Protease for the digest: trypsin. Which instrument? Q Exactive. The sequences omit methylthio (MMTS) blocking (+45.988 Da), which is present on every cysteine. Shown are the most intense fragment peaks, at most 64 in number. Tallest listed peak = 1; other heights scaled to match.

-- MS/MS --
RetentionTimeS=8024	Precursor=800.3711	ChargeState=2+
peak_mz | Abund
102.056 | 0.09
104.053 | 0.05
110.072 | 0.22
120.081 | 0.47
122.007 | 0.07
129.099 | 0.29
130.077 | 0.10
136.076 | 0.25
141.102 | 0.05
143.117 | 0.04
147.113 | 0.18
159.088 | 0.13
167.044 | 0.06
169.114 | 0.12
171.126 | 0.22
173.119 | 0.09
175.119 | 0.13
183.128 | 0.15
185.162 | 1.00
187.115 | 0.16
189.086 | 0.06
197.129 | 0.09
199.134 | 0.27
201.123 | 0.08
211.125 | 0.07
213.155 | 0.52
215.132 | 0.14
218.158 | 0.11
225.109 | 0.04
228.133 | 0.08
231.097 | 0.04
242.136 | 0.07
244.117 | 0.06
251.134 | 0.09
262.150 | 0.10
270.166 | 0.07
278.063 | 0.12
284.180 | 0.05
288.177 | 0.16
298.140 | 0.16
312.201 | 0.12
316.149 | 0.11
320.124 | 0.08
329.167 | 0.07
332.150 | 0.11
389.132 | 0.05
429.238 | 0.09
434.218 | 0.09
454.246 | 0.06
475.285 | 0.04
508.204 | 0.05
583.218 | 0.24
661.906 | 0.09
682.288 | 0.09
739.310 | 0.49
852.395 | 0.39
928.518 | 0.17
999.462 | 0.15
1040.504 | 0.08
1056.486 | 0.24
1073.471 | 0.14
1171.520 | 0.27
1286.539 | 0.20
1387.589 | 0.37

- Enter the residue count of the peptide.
  Peptide length = 15 residues.

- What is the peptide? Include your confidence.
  {"VLTDDGFLGVCSEAK": "99%"}

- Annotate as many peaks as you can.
  y1 +K 147.113; y5 583.218; y6 +V 682.288; y7 +G 739.310; y8 +L 852.395; y9 +F 999.462; y10 +G 1056.486; y11 +D 1171.520; y12 +D 1286.539; y13 +T 1387.589; b4 429.238; y2-NH3 201.123; a2 185.162; internal DGF 320.124; internal TDDG 389.132; immonium E 102.056; immonium F 120.081

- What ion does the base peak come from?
  The peak at m/z 185.162 belongs to a2, i.e. the first 2 residues (VL), charge 1+, minus CO.